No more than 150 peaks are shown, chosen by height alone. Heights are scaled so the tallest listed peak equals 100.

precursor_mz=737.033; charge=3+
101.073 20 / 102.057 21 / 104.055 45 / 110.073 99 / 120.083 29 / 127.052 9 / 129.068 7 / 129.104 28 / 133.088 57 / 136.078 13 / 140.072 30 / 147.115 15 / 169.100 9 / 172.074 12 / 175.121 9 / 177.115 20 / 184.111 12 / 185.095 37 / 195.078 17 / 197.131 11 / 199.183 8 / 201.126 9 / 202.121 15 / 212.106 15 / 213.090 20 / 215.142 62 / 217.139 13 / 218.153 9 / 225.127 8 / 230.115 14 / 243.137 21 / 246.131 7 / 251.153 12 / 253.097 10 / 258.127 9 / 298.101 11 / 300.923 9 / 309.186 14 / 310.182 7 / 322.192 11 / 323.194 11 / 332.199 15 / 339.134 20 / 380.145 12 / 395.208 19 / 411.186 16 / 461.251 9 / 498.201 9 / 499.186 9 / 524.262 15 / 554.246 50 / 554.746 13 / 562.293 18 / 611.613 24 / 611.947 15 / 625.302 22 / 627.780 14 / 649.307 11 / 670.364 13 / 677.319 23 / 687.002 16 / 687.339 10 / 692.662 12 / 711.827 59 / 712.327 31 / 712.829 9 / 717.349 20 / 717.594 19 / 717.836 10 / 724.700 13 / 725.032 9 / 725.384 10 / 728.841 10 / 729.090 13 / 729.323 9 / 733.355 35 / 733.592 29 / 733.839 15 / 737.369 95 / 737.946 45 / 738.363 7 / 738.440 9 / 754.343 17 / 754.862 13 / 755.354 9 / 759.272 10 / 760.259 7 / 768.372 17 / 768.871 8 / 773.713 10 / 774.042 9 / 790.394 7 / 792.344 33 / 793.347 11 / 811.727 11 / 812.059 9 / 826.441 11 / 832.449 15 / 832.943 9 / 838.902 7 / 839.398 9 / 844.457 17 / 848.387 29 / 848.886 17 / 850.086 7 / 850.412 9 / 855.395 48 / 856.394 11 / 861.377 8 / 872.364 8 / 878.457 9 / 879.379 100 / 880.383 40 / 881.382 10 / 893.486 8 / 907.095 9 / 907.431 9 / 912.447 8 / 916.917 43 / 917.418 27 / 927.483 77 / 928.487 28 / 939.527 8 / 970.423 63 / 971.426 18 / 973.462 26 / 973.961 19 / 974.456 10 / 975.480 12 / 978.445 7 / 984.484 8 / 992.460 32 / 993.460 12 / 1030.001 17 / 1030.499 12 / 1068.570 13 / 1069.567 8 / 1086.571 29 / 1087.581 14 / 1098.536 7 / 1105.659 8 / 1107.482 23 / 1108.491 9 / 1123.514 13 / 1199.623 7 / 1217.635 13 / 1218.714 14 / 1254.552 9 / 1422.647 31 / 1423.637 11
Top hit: EIGTDKVTLEMLSDDTENAK
ID confidence: 99%
Close rivals: none found
Calculated monoisotopic mass: 2208.0468 Da | Explained intensity: 25% | Bonds covered: 13 of 19 | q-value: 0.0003 | Taxon: Carnobacterium maltaromaticum
Interpreted peaks: {"147.115": "y1", "218.153": "y2", "332.199": "y3", "461.251": "y4", "562.293": "y5", "677.319": "y6", "792.344": "y7", "879.379": "y8", "992.460": "y9", "1123.514": "y10", "733.839": "y13^2+", "243.137": "b2", "844.457": "b8", "1086.571": "b10", "1217.635": "b11", "129.104": "y1-H2O", "201.126": "y2-NH3", "861.377": "y8-H2O", "838.902": "y15-NH3^2+", "975.480": "y18-NH3^2+", "225.127": "b2-H2O", "725.384": "b7-H2O", "826.441": "b8-H2O", "939.527": "b9-H2O", "1068.570": "b10-H2O", "1199.623": "b11-H2O", "102.057": "a1", "215.142": "a2", "104.055": "imm. M", "793.347": "y7 M+1", "839.398": "y15-NH3^2+ M+1", "880.383": "y8 M+1", "881.382": "y8 M+2", "993.460": "y9 M+1", "1069.567": "b10-H2O M+1", "1087.581": "b10 M+1"}

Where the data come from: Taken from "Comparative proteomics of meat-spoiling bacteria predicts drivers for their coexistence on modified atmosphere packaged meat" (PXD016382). Recorded for this sample: material: bacterial cells; medium: meat simulation medium; time: exponential growth phase. Proteins were proteolysed with trypsin. These are HCD spectra acquired on Q Exactive HF-X.